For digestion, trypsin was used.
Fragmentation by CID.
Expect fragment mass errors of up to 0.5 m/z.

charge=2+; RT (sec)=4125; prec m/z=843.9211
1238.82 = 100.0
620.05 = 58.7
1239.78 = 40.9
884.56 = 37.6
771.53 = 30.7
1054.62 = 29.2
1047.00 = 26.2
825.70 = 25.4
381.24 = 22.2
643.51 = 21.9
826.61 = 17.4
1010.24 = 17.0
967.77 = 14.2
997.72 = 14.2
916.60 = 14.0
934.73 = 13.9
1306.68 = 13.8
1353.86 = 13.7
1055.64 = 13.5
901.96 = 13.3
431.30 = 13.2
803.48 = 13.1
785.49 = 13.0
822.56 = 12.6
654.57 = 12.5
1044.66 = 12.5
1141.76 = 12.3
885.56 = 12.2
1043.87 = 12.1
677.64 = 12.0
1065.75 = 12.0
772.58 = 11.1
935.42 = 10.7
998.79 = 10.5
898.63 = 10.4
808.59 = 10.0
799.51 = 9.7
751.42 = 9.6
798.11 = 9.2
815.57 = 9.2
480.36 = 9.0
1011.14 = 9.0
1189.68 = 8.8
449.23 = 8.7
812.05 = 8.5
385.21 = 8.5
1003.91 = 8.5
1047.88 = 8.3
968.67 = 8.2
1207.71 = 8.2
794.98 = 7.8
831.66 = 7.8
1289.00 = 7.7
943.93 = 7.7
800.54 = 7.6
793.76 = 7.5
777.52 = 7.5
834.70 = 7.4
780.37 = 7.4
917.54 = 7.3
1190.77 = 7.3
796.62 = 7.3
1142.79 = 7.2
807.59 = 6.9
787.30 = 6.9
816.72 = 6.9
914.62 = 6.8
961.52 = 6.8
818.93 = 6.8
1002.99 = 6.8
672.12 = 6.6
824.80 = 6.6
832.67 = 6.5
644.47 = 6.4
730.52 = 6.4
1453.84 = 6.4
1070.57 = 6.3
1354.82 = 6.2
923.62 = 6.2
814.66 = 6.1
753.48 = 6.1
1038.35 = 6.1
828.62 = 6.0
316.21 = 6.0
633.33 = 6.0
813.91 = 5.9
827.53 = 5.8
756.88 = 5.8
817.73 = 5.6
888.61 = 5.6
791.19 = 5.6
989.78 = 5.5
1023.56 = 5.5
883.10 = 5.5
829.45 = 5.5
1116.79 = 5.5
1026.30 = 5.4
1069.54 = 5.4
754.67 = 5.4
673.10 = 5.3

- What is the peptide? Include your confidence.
  EGFDPSGLIQYVFSK
Confidence: confident
Not ruled out: none

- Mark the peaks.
  381.24 -> y(3) | 480.36 -> y(4) | 643.51 -> y(5) | 771.53 -> y(6) | 884.56 -> y(7) | 997.72 -> y(8) | 1054.62 -> y(9) | 1141.76 -> y(10) | 1238.82 -> y(11) | 620.05 -> y(11)^2 | 1353.86 -> y(12) | 677.64 -> y(12)^2 | 449.23 -> b(4) | 633.33 -> b(6) | 803.48 -> b(8) | 916.60 -> b(9) | 1044.66 -> b(10) | 1207.71 -> b(11) | 1306.68 -> b(12) | 1453.84 -> b(13) | 753.48 -> y(6)-H2O | 316.21 -> b(3)-H2O | 431.30 -> b(4)-H2O | 785.49 -> b(8)-H2O | 898.63 -> b(9)-H2O | 1189.68 -> b(11)-H2O | 888.61 -> a(9) | 644.47 -> y(5) M+1 | 772.58 -> y(6) M+1 | 885.56 -> y(7) M+1 | 917.54 -> b(9) M+1 | 998.79 -> y(8) M+1 | 1055.64 -> y(9) M+1 | 1142.79 -> y(10) M+1 | 1239.78 -> y(11) M+1 | 1354.82 -> y(12) M+1